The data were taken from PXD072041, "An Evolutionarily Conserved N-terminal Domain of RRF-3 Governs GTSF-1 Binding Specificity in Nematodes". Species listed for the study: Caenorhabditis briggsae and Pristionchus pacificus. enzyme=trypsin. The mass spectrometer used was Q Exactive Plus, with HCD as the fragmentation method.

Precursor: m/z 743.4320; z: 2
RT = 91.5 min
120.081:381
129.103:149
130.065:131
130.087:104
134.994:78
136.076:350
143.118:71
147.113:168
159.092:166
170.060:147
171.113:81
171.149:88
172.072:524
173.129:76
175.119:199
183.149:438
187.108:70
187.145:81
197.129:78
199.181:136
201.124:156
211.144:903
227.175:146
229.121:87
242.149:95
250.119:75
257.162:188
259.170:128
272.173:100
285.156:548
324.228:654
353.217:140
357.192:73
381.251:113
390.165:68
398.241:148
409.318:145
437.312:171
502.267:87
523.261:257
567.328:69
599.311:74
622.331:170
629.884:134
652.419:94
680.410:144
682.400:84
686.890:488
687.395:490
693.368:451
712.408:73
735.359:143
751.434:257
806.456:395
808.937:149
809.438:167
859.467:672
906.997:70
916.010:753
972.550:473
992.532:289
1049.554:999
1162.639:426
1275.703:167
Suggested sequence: IPLIGWIAVGQYR [confident]
Elemental formula: C72H112N18O16 | Theoretical neutral mass: 1484.8504 Da | Error: -0.6 ppm | Explained intensity: 56% | Cleavages seen: 10 of 12 | Protein match: Cytochrome P450 (WBGene00091776, A0A2A6CPK6) | Residues: 346-358 | Measured neutral mass: 1484.849 Da
Fragment ions:
120.081:381 ?
129.103:149 ?
130.065:131 ?
130.087:104 ?
134.994:78 ?
136.076:350 Y immonium
143.118:71 int IG-CO
147.113:168 ?
159.092:166 W immonium
170.060:147 ?
171.113:81 int IG
171.149:88 ?
172.072:524 ?
173.129:76 ?
175.119:199 y1
183.149:438 a2
187.108:70 ?
187.145:81 ?
197.129:78 ?
199.181:136 int LI-CO
201.124:156 ?
211.144:903 b2
227.175:146 int LI
229.121:87 ?
242.149:95 ?
250.119:75 ?
257.162:188 ?
259.170:128 ?
272.173:100 ?
285.156:548 int VGQ
324.228:654 b3
353.217:140 ?
357.192:73 int IGW
381.251:113 int PLIG
390.165:68 ?
398.241:148 ?
409.318:145 a4
437.312:171 b4
502.267:87 ?
523.261:257 y4
567.328:69 int PLIGW
599.311:74 ?
622.331:170 y5
629.884:134 ?
652.419:94 a6
680.410:144 b6
682.400:84 ?
686.890:488 y12++
687.395:490 y12++ 13C
693.368:451 y6
712.408:73 ?
735.359:143 ?
751.434:257 ?
806.456:395 y7
808.937:149 ?
809.438:167 ?
859.467:672 ?
906.997:70 ?
916.010:753 ?
972.550:473 ?
992.532:289 y8
1049.554:999 y9
1162.639:426 y10
1275.703:167 ?